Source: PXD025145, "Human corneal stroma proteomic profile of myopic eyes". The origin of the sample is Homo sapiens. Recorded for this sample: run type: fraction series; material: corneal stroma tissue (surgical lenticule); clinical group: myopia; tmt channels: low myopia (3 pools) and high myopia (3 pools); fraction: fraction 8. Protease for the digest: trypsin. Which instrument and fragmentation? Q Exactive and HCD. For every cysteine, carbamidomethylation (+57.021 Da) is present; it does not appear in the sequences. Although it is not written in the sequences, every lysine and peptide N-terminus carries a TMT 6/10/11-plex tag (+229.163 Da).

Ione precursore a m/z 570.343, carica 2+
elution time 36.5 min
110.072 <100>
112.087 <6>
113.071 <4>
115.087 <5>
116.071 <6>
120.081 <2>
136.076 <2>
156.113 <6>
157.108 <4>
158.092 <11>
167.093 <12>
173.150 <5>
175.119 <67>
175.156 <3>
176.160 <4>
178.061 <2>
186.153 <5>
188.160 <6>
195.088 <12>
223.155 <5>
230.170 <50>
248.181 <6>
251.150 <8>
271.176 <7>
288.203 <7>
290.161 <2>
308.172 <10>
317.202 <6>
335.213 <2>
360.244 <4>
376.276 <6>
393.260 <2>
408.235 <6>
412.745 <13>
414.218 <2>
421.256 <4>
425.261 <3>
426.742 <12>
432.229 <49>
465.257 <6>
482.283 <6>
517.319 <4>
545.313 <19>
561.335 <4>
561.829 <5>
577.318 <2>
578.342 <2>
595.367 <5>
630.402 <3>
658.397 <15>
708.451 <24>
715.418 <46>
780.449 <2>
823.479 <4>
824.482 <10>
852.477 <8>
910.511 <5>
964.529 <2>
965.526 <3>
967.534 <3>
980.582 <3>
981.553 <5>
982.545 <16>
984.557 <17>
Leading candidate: SDILGHLR (confident)
Mods: only the fixed ones | Elemental formula: C47[13C]4H87N14[15N]O14 | Monoisotopic mass: 1138.6661 Da | Bonds covered: 7 of 7 | From protein: Collagen alpha-3(VI) chain (COL6A3, P12111) | Organism: Homo sapiens | Residues whose order the peaks leave open: none
Peak identities:
110.072 immonium H
112.087 immonium R-NH3
157.108 y1-H2O
158.092 y1-NH3
167.093 GH-CO internal
175.119 y1
195.088 GH internal
223.155 HL-CO internal
230.170 cleaved tag
251.150 HL internal
271.176 y2-NH3
288.203 y2
308.172 LGH internal
317.202 b1
408.235 y3-NH3
414.218 b2-H2O
421.256 ILGH internal
425.261 y3
426.742 b6++
432.229 b2
465.257 y4-NH3
482.283 y4
517.319 a3
545.313 b3
561.335 precursor-H2O++
561.829 precursor-NH3++
578.342 y5-NH3
595.367 y5
630.402 a4
658.397 b4
708.451 y6
715.418 b5
823.479 y7
824.482 a6
852.477 b6